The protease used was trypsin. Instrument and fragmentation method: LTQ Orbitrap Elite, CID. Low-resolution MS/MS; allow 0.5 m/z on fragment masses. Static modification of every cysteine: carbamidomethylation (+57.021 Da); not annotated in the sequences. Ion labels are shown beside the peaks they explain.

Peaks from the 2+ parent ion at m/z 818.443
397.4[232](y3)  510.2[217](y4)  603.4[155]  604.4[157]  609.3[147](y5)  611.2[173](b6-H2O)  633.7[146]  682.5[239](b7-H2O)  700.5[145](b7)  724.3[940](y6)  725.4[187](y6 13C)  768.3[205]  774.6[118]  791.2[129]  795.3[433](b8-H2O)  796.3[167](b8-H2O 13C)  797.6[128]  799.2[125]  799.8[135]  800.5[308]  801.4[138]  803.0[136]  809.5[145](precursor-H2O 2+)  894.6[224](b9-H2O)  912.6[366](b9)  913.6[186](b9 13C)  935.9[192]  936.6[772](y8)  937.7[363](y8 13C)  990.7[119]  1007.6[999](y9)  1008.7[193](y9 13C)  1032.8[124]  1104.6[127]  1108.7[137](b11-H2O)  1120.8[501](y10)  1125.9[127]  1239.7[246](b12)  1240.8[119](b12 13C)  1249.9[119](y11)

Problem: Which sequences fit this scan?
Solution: SLADELALVDVLEDK(+6.02) 99%

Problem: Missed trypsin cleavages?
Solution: Zero missed sites.